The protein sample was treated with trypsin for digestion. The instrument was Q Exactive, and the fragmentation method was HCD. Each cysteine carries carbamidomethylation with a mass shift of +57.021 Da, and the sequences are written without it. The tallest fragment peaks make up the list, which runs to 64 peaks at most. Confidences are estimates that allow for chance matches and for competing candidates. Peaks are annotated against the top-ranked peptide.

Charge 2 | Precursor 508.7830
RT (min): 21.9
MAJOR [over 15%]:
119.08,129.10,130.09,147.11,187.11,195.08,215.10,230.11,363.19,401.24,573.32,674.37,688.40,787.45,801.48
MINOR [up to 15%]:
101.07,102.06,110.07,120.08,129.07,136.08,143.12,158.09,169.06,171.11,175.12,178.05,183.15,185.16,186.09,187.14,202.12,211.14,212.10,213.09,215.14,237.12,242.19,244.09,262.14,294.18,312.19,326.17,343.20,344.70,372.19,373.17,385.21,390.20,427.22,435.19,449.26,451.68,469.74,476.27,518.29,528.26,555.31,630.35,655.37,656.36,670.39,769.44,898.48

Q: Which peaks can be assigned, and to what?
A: 147.11 [y1 +K], 262.14 [y2 +D], 363.19 [y3 +T], 476.27 [y4 +L], 573.32 [y5 +P], 674.37 [y6 +T], 787.45 [y7 +I], 230.11 [b2 +TQ], 343.20 [b3 +I], 129.10 [y1-H2O], 130.09 [y1-NH3], 555.31 [y5-H2O], 656.36 [y6-H2O], 769.44 [y7-H2O], 898.48 [y8-NH3], 449.26 [y8-H2O++], 212.10 [b2-H2O], 213.09 [b2-NH3], 326.17 [b3-NH3], 427.22 [b4-NH3], 202.12 [a2], 183.15 [internal-PL-CO], 187.14 [internal-IT-CO], 211.14 [internal-PL], 215.14 [internal-IT], 294.18 [internal-ITP-H2O], 312.19 [internal-ITP], 101.07 [imm. Q]

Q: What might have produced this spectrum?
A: TQITPLTDK
Conf.: high, 99%
Alternatives: nothing close
Further peaks fit a co-eluting peptide: DVLGLKQDK, charge 2, m/z 508.29; its peaks: 215.10 [b2], 385.21 [b4], 390.20 [y3], 518.29 [y4], 688.40 [y6], 801.48 [y7]